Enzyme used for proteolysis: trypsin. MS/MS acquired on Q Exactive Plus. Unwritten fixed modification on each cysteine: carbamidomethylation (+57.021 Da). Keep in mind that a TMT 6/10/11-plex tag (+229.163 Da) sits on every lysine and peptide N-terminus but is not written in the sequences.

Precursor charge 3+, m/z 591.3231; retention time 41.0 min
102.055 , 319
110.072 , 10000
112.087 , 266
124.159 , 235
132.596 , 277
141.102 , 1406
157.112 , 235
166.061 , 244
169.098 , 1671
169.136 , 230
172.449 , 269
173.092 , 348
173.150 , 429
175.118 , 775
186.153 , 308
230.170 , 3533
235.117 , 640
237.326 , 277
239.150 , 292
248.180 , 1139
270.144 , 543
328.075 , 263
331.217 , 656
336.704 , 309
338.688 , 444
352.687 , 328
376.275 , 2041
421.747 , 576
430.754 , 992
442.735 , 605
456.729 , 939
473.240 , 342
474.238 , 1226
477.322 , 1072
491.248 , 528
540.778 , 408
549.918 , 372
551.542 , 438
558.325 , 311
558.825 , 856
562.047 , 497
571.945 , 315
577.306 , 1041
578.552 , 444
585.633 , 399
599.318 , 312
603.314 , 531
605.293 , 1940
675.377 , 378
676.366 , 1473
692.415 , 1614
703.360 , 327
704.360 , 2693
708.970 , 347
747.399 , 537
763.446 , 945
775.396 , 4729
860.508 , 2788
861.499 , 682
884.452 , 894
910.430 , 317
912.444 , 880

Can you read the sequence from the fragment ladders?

The precursor m/z of 591.3231 at charge 3+ translates to a neutral mass of 1770.947 Da.

Reading from the C-terminal end, the y series starts at water plus a proton (19.018):
y1 376.275: +357.257 = K(+229.16)
y2 477.322: +101.047 = T
y4 692.415: +215.093 = tentatively N + T, or Q + S, order unknown
y5 763.446: +71.031 = A
y6 860.508: +97.062 = P
Mass difference, last y ion to MH+: 911.45 = unidentified residues

In the b series, reading runs from the N-terminus and begins at a proton (1.007):
b1 331.217: +330.210 = T with the terminal +229.16
b2 491.248: +160.031 = C(+57.02)
b3 605.293: +114.045 = N
b4 704.360: +99.067 = V
b5 775.396: +71.036 = A
b6 912.444: +137.048 = H

From these steps alone: TCNVAHPA<215.093>TK.

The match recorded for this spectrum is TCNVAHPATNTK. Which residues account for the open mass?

Gap 215.093 -> TN (215.091)
The whole peptide comes to 1770.945 Da, against 1770.947 measured.

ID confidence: 0.99
Assignments: y1 at 376.275; y2 at 477.322; y4 at 692.415; y5 at 763.446; y6 at 860.508; y6++ at 430.754; b1 at 331.217; b2 at 491.248; b3 at 605.293; b4 at 704.360; b5 at 775.396; b6 at 912.444; b6++ at 456.729; b8++ at 540.778; y4-NH3 at 675.377; y6-H2O++ at 421.747; b2-H2O at 473.240; a4 at 676.366; a5 at 747.399; int(PA-CO) at 141.102; int(PA) at 169.098; int(AT) at 173.092; int(HP) at 235.117; int(PAT) at 270.144; imm H at 110.072; intact tag at 230.170